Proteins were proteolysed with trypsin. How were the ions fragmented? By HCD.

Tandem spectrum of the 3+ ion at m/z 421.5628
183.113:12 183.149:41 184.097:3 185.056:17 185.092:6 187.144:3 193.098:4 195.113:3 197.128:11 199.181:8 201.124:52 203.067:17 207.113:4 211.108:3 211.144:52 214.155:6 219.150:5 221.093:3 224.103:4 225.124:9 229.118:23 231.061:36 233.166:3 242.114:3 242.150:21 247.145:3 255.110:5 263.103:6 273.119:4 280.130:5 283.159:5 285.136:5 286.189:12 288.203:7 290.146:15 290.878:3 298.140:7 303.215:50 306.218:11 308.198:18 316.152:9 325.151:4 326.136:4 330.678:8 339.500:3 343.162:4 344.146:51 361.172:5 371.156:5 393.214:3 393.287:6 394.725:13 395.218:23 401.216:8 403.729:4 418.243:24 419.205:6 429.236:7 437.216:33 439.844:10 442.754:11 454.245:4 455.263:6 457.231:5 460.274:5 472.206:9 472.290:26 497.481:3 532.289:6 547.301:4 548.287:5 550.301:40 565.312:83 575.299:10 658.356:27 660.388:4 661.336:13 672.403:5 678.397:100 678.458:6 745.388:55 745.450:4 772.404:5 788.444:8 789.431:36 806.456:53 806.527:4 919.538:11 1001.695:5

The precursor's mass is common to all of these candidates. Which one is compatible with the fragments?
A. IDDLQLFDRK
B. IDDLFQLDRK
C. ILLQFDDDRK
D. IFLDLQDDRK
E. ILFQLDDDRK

A

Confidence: firm, 99%
Annotation: a2 at 201.124 | int(DD-CO) at 203.067 | b2-H2O at 211.108 | int(LQ-CO) at 214.155 | b2 at 229.118 | int(DD) at 231.061 | int(LQ) at 242.150 | int(FD) at 263.103 | y4^2+ at 283.159 | y2-NH3 at 286.189 | y2 at 303.215 | a3 at 316.152 | b3-H2O at 326.136 | b3 at 344.146 | y6-H2O^2+ at 394.725 | y6-NH3^2+ at 395.218 | y3-NH3 at 401.216 | y6^2+ at 403.729 | y3 at 418.243 | int(FDR) at 419.205 | a4 at 429.236 | b4 at 457.231 | y7^2+ at 460.274 | int(DDLQ) at 472.206 | int(LFDR) at 532.289 | y4-H2O at 547.301 | y4-NH3 at 548.287 | y4 at 565.312 | y9^2+ at 575.299 | y5-H2O at 660.388 | y5 at 678.397 | y6-H2O at 788.444 | y6-NH3 at 789.431 | y6 at 806.456 | y7 at 919.538